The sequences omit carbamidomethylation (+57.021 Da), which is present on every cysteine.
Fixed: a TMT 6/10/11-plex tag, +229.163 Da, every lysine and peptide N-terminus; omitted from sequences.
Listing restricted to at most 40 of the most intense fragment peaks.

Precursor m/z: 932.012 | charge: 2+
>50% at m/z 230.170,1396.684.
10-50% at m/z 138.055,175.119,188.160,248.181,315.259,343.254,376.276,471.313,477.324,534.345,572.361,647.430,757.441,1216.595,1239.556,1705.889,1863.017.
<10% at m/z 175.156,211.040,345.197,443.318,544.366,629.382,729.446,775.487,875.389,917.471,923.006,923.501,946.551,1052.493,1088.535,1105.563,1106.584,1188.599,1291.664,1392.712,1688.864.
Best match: LQTGQCGNQIGTK
Confidence: 99%
Elemental formula: C72[13C]8H137N21[15N]2O25S
Calculated mass: 1862.0086 Da
Share of listed intensity explained: 69%
Bond coverage: 11 of 12
Observed mass: 1862.009 Da
Residues the ladder does not order: G7-N8
Annotation: 230.170 = whole tag, 315.259 = a1, 343.254 = b1, 376.276 = y1, 443.318 = a2, 471.313 = b2, 477.324 = y2, 534.345 = y3, 544.366 = a3, 572.361 = b3, 629.382 = b4, 647.430 = y4, 729.446 = a5, 757.441 = b5, 775.487 = y5, 917.471 = b6, 923.006 = precursor-18^2+, 923.501 = precursor-17^2+, 946.551 = y7, 1088.535 = b8, 1106.584 = y8, 1188.599 = a9, 1216.595 = b9, 1291.664 = y10, 1392.712 = y11, 1863.017 = precursor

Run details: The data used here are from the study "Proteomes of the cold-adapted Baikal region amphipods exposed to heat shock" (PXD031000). Experimental condition: organism: Eulimnogammarus verrucosus; material: whole body; mixed conditions: heat shock (24.6 °C, 24 h), control 6 °C before and after exposition, pooled reference. The digestion used trypsin. Mass spectrometer: Q Exactive. Fragment peaks have been charge-reduced to 1+ wherever their charge could be determined.